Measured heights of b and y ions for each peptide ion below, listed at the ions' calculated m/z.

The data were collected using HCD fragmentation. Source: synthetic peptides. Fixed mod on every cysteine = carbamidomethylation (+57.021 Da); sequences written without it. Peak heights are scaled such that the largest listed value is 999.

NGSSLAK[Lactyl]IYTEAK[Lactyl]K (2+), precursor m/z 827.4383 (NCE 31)
147.113/488 y1
172.072/282 b2
259.104/154 b3
346.136/107 b4
347.229/476 y2
418.266/315 y3
459.220/51 b5
530.257/83 b6
547.309/598 y4
648.356/330 y5
730.373/112 b7
811.420/999 y6
843.457/198 b8
924.504/918 y7
1006.520/15 b9
1124.620/751 y8
1195.657/903 y9
1307.648/121 b12
1308.741/294 y10
1395.773/140 y11

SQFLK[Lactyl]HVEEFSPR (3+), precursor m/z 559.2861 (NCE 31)
175.119/356 y1
180.106/27 y3(2+)
216.098/999 b2
253.640/3 y4(2+)
272.172/190 y2
359.204/348 y3
382.682/32 y6(2+)
407.216/52 b6(2+)
432.217/9 y7(2+)
500.746/542 y8(2+)
506.272/303 y4
600.804/881 y9(2+)
635.315/320 y5
657.346/276 y10(2+)
676.366/25 b5
730.880/859 y11(2+)
764.357/593 y6
813.425/40 b6
863.426/445 y7
912.494/20 b7
1000.485/477 y8
1200.601/119 y9
1313.685/9 y10

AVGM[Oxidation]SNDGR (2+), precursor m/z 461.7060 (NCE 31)
171.113/466 b2
175.119/201 y1
228.134/167 b3
232.140/268 y2
347.167/70 y3
348.142/93 y6(2+)
375.170/35 b4
376.653/45 y7(2+)
426.187/84 y8(2+)
548.242/676 y5
695.278/46 y6
748.293/6 b8
752.299/999 y7
851.368/22 y8

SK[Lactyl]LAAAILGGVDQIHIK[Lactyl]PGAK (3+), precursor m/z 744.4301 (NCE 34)
147.113/102 y1
201.123/42 b3(2+)
218.150/55 y2
272.160/25 b5(2+)
275.171/56 y3
288.155/999 b2
372.224/767 y4
401.239/545 b3
411.745/30 y7(2+)
472.277/115 b4
543.314/51 b5
572.340/338 y5
589.830/58 y10(2+)
614.351/59 b6
639.364/35 y11(2+)
667.875/96 y12(2+)
685.424/121 y6
696.386/267 y13(2+)
727.435/31 b7
752.928/337 y14(2+)
809.470/80 y15(2+)
822.483/324 y7
840.519/28 b8
844.988/67 y16(2+)
880.507/48 y17(2+)
916.025/50 y18(2+)
935.567/84 y8
1063.626/107 y9
1178.653/186 y10
1277.721/40 y11
1334.743/124 y12
1391.764/486 y13
1504.848/265 y14
1617.932/36 y15

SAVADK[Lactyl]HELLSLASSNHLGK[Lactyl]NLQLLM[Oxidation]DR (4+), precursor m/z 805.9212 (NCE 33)
159.076/637 b2
175.119/546 y1
258.145/501 b3
275.636/54 y4(2+)
290.146/130 y2
329.182/131 b4
396.208/32 y6(2+)
437.181/353 y3
455.717/133 b8(2+)
512.259/202 b9(2+)
550.265/713 y4
568.801/143 b10(2+)
612.317/184 b11(2+)
644.325/57 b6
663.349/939 y5
763.411/160 y12(2+)
781.384/139 b7
791.408/769 y6
791.410/769 b15(2+)
810.759/73 b22(3+)
820.433/77 y13(2+)
859.787/54 y22(3+)
863.949/115 y14(2+)
904.492/156 y7
907.465/567 y15(2+)
910.427/657 b8
916.961/117 b17(2+)
926.492/80 y23(3+)
942.983/742 y16(2+)
964.834/75 y24(3+)
973.503/113 b18(2+)
988.513/174 y25(3+)
999.525/201 y17(2+)
1002.013/132 b19(2+)
1016.189/109 b27(3+)
1018.535/207 y8
1021.536/226 y26(3+)
1023.511/999 b9
1043.042/522 y18(2+)
1099.583/185 y19(2+)
1102.071/235 b20(2+)
1136.595/421 b10
1156.126/112 y20(2+)
1159.093/415 b21(2+)
1215.635/121 b22(2+)
1218.651/60 y9
1220.647/122 y21(2+)
1223.627/308 b11
1275.673/576 y10
1279.664/101 b23(2+)
1289.176/54 y22(2+)
1336.711/67 b12
1388.757/256 y11
1407.748/85 b13

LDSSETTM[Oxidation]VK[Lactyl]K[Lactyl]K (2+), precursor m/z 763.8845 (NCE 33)
147.113/534 y1
229.118/957 b2
316.150/245 b3
347.229/999 y2
447.752/105 y6(2+)
547.345/998 y3
646.413/587 y4
793.449/493 y5
894.496/778 y6
995.544/912 y7
1124.587/465 y8
1211.619/214 y9
1298.651/378 y10
1413.678/182 y11

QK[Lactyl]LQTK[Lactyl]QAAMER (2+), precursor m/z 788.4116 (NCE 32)
175.119/773 y1
304.162/374 y2
329.182/945 b2
435.202/465 y3
442.266/396 b3
500.277/34 b7(2+)
503.753/18 y8(2+)
506.239/519 y4
567.782/32 y9(2+)
577.276/657 y5
624.324/79 y10(2+)
671.372/39 b5
701.356/33 b11(2+)
705.335/580 y6
724.382/33 y11(2+)
905.451/427 y7
1006.499/999 y8
1070.584/10 b8
1134.557/826 y9
1141.621/12 b9
1247.641/934 y10
1272.662/13 b10
1447.757/8 y11